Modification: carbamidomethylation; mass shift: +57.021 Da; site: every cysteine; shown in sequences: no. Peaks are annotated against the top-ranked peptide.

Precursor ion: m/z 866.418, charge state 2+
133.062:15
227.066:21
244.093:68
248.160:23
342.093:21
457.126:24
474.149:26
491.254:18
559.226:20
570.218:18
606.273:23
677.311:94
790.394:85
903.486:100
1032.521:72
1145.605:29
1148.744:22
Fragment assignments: y2 at 248.160 | y5 at 606.273 | y6 at 677.311 | y7 at 790.394 | y8 at 903.486 | y9 at 1032.521 | y10 at 1145.605 | b2 at 244.093 | b4 at 474.149 | b2-NH3 at 227.066 | b3-NH3 at 342.093
Suggested sequence: DQDDLLELLADQDTK
Confidence: 99%
Formula: C72H118N18O31 | Theoretical neutral mass: 1730.8210 Da | Intensity explained: 83% | Backbone bonds with an ion: 9 of 14 | Taxon: Trichoplusia ni | Observed mass: 1730.821 Da | Residues whose order the peaks leave open: D1-Q2, D11-D13, T14-K15

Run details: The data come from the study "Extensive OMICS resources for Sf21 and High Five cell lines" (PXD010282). Species listed for the study: Spodoptera frugiperda and Trichoplusia ni. The sample: strain: High Five; material: cells; extract: tryptic peptides, high pH reversed-phase prefractionated; method: MaxQuant Andromeda peak list, HCD FTMS. The protease used was trypsin. The peak lists were processed by MaxQuant, which moves fragments of known charge to their 1+ m/z.